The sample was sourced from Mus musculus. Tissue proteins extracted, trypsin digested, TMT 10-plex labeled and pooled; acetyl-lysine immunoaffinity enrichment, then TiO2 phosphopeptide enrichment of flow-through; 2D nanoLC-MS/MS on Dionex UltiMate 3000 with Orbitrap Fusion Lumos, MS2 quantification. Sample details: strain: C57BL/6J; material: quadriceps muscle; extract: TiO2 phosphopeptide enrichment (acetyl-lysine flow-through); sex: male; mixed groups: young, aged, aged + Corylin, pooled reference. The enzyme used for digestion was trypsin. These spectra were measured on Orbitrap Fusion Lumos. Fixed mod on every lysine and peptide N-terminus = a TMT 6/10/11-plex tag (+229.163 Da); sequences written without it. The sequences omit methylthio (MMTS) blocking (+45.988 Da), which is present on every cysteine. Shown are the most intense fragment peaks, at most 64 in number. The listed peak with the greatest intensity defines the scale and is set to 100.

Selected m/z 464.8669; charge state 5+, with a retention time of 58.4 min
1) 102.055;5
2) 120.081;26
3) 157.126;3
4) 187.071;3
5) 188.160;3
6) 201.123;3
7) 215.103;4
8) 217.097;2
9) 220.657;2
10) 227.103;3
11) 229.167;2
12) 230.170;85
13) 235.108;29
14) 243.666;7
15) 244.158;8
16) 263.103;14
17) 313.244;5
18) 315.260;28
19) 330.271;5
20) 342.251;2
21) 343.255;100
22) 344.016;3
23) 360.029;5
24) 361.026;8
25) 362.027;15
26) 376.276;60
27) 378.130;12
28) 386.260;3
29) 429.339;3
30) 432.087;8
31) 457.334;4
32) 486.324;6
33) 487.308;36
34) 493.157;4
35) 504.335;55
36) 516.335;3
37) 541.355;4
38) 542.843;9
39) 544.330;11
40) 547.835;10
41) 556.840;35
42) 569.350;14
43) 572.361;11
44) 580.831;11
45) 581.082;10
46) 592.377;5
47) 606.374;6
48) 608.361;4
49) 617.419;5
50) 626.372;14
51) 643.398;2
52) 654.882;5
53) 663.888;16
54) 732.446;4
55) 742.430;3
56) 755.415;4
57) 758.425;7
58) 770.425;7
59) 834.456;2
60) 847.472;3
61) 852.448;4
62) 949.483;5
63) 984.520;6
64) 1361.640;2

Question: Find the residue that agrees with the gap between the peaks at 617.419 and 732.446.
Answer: The gap comes to 115.027. The residue that fits is aspartate (D), residue mass 115.027.

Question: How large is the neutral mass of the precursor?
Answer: 2319.298 Da, obtained as 5 × (m/z − 1.00728).

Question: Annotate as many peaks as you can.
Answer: b1 (343.255); intact tag (230.170); y1 (376.276); y2 (504.335); y2-NH3 (487.308); b6^2+ (556.840); internal DF-CO (235.108); a1 (315.260); imm(F) (120.081); b8^2+ (663.888); b3 (569.350); internal DF (263.103); b4 (626.372); internal DFD (378.130); internal GEK (544.330); p^4+ (580.831); internal KVD (572.361); b6-H2O^2+ (547.835); p^4+ 13C (581.082); y2-NH3^2+ (244.158); internal PEGEK (770.425); y2-H2O (486.324); b7^2+ (606.374); y3 (617.419); imm(E) (102.055); b8-H2O^2+ (654.882); b11^2+ (852.448); internal DFDD (493.157); b4-H2O (608.361); y4 (732.446); internal VD (215.103); b5 (755.415); a3 (541.355); internal KV (457.334); internal EG (187.071); y5 (847.472); internal KV-CO (429.339); internal PE (227.103); internal GEKV (643.398)

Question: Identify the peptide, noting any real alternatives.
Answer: IPEGEKVDFDDIQK
P(correct): 99%